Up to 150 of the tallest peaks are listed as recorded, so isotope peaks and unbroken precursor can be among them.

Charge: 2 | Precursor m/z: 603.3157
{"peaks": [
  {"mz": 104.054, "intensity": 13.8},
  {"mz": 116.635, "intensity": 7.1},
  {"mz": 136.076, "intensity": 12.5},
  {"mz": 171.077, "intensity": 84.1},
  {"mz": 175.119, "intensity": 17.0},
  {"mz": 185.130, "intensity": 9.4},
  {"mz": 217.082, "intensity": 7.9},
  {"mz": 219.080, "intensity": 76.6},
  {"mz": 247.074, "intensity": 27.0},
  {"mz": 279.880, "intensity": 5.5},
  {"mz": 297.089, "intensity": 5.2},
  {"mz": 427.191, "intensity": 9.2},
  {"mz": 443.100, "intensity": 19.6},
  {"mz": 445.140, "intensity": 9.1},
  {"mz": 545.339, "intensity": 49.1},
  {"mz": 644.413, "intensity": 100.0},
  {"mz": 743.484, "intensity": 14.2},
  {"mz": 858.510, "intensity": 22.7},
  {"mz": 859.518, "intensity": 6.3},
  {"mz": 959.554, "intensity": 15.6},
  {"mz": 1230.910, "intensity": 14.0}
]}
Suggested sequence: DMTDVVAIVSR
Assignment confidence: 99%
PTMs: none; Mass error: +3.9 ppm; Share of listed intensity explained: 70%; Bonds covered: 6 of 10; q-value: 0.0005; Order not shown by the fragments: D1-M2, A7-S10
Ions assigned: 104.054 is imm. M, 175.119 is y1, 185.130 is internal-AI, 217.082 is internal-TD, 219.080 is a2, 247.074 is b2, 445.140 is b4-H2O, 545.339 is y5, 644.413 is y6, 743.484 is y7, 858.510 is y8, 859.518 is y8 iso1, 959.554 is y9

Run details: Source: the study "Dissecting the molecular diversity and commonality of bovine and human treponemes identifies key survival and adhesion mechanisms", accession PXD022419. Cleavage enzyme: trypsin. The mass spectrometer used for acquisition was Q Exactive.